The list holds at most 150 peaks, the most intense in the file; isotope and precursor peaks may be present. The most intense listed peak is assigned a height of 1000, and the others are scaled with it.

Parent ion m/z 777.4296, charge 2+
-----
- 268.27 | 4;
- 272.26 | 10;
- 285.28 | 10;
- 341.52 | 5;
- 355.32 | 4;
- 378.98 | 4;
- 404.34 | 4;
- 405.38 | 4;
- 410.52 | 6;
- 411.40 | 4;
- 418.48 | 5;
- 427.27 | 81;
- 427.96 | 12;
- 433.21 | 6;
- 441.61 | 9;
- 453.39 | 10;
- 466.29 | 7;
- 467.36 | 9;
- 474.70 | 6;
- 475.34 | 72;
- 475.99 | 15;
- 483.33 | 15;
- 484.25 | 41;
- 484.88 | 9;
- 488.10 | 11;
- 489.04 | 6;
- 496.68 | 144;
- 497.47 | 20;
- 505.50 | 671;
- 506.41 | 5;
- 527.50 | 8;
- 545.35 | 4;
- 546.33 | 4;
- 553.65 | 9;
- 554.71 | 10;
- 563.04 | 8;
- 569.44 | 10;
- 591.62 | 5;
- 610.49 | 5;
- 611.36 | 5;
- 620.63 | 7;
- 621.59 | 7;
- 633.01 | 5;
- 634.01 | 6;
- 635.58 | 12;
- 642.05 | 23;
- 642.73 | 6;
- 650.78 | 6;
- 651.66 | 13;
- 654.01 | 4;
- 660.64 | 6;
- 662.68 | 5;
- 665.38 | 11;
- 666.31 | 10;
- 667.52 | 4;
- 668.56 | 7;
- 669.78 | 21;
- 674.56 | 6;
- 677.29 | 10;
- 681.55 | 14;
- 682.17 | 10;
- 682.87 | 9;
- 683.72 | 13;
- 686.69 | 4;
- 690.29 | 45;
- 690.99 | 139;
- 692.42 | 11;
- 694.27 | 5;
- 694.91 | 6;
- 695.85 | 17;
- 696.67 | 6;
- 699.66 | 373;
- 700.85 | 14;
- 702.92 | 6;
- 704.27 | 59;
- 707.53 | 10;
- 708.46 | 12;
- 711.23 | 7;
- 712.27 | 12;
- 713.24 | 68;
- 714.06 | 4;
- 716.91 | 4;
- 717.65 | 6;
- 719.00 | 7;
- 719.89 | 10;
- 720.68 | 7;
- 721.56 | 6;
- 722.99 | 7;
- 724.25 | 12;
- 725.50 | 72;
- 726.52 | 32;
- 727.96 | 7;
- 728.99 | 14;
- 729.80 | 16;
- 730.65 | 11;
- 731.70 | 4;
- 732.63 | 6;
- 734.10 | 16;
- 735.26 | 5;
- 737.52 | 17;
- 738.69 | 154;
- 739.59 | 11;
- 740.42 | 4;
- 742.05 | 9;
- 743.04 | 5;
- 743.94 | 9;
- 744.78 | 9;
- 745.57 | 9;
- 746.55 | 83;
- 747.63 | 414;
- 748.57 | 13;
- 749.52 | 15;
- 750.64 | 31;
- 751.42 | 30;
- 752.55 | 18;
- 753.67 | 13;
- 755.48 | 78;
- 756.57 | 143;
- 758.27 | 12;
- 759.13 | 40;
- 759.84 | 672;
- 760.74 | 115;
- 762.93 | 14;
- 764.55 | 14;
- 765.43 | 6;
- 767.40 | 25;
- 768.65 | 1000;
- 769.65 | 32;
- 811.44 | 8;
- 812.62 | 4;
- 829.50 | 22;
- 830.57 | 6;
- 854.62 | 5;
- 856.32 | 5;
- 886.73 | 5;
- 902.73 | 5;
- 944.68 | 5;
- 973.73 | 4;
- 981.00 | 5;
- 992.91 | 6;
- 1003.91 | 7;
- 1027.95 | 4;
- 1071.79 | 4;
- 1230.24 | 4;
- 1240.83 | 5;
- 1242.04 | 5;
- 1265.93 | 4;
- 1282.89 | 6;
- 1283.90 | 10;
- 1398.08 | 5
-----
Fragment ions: 725.50 [y6], 505.50 [y8++ +KR], 669.78 [y12++], 713.24 [y13++ +S], 829.50 [b8], 642.05 [b12++], 690.29 [b13++ +P], 496.68 [y8-H2O++ or y8-NH3++], 768.65 [prec-H2O++], 726.52 [y6 M+1], 830.57 [b8 M+1]
Candidate: ESAAADKRPTVRPR
How sure: almost certain
Lower-ranked matches: none close
Mods: none | Elemental formula: C64H112N24O21 | Monoisotopic mass: 1552.8434 Da | Explained intensity: 37% | Bond coverage: 6 of 13 | Protein: NADH dehydrogenase [ubiquinone] iron-sulfur protein 3, mitochondrial (Ndufs3, Q9DCT2) | Protein positions: 36-49 | Organism: Mus musculus | Neutral mass: 1552.845 Da

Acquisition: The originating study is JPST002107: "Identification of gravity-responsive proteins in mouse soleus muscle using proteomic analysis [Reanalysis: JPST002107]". Organism of origin: Mus musculus. The digest was prepared with trypsin. Tandem mass spectra were obtained on LTQ Orbitrap Elite by means of CID fragmentation. Expect fragment mass errors of up to 0.5 m/z.